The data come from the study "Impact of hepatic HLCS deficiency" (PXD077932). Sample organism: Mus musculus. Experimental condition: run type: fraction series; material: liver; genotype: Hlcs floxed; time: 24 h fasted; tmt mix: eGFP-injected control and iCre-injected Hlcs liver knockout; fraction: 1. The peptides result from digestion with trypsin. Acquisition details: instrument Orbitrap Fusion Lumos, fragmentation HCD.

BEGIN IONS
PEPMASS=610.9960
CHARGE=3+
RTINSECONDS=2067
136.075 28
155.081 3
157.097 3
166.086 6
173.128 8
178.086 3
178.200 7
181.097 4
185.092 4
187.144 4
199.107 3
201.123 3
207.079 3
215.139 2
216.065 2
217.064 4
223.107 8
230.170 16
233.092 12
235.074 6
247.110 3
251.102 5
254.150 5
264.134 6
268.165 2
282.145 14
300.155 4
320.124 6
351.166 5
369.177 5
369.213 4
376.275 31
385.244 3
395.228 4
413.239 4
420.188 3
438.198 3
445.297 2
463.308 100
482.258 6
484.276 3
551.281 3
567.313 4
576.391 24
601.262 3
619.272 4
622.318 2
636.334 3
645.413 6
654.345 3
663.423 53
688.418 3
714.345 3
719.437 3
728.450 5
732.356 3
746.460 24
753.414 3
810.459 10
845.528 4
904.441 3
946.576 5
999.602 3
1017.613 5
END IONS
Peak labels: y1 +K[TMT6plex] 376.275, y2 +S 463.308, y3 +L 576.391, y4 +S 663.423, y5 +M[Oxidation] 810.459, b2 +YS 251.102, y2-H2O 445.297, y4-H2O 645.413, y5-CH4SO 746.460, y6-CH4SO 845.528, y7-CH4SO 946.576, y8-CH4SO 1017.613, b2-H2O 233.092, b3-H2O 320.124, b6-H2O 619.272, b7-H2O 732.356, b9-H2O 904.441, a2 223.107, SP-CO internal 157.097, TV-CO internal 173.128, PT-H2O internal 181.097, SP internal 185.092, TI-CO internal 187.144, PT internal 199.107, TV internal 201.123, M[Oxidation]S-CO internal 207.079, TI internal 215.139, M[Oxidation]S-H2O internal 217.064, M[Oxidation]S internal 235.074, VM[Oxidation] internal 247.110, PTT-H2O internal 282.145, PTT internal 300.155, IATV internal 385.244, PTTI internal 413.239, PTTIA internal 484.276, immonium Y 136.075, cleaved tag 230.170
Match: YSSPTTIATVM[Oxidation]SLSK[TMT6plex] (fairly high, 90%)
Modified residues: oxidation on M11 and a TMT 6/10/11-plex tag on K15; Formula: C77[13C]4H136N17[15N]O27S; Error: +0.8 ppm; Matched intensity: 81%; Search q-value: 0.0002